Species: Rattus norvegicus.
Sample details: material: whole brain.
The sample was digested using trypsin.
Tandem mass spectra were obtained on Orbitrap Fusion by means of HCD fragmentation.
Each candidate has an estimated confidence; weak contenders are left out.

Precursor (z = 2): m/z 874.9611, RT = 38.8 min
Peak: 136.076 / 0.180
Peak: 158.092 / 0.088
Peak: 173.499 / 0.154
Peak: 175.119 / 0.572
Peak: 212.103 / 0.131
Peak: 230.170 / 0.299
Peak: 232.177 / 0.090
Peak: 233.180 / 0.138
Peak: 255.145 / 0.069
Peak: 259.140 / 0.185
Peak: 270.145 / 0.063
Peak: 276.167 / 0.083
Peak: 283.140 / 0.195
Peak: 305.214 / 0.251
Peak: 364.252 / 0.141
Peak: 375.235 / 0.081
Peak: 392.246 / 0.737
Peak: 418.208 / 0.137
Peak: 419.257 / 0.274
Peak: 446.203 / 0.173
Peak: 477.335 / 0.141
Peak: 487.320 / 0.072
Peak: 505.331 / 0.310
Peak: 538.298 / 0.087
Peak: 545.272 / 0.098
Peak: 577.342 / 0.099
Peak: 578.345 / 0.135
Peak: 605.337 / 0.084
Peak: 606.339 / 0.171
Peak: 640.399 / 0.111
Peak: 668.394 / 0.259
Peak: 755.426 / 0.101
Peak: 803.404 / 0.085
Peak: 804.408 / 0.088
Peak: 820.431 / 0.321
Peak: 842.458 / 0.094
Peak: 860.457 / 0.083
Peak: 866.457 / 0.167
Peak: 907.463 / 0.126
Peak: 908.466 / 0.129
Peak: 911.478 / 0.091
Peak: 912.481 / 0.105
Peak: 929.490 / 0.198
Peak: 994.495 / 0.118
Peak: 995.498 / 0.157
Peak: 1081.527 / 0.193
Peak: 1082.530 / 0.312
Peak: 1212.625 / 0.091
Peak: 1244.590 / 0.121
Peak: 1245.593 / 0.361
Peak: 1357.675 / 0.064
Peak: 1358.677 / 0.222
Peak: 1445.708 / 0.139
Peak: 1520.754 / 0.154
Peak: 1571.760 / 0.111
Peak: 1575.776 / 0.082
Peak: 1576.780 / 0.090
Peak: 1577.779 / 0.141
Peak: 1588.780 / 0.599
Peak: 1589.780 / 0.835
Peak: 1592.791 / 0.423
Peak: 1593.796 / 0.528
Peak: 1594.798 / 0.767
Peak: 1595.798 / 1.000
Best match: (tmtpro)-SLYSSSPGGAYVTR
Probability: 0.99
Mods: a TMTpro tag on the N-terminus; Molecular formula: C71[13C]7H122N18[15N]2O25; Theoretical neutral mass: 1747.9066 Da; Share of listed intensity explained: 42%; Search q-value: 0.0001; From protein: Vimentin (Vim, P31000); Protein positions: 51-64; Species: Rattus norvegicus; Order not fixed by the main ion series: P7-A10
Interpreted peaks: y1 = 175.119, y2 = 276.167, y3 = 375.235, y4 = 538.298, y8 = 820.431, y9 = 907.463, y10 = 994.495, y11 = 1081.527, y12 = 1244.590, y13 = 1357.675, b1 = 392.246, b2 = 505.331, b3 = 668.394, b4 = 755.426, b5 = 842.458, b6 = 929.490, y1-NH3 = 158.092, y2-NH3 = 259.140, y8-NH3 = 803.404, b2-H2O = 487.320, b6-H2O = 911.478, a1 = 364.252, a2 = 477.335, a3 = 640.399, internal PGG = 212.103, internal PGGA = 283.140, internal PGGAY = 446.203, internal PGGAYV = 545.272, immonium Y = 136.076, intact tag = 305.214, y8-NH3 M+1 = 804.408, y9 M+1 = 908.466, b6-H2O M+1 = 912.481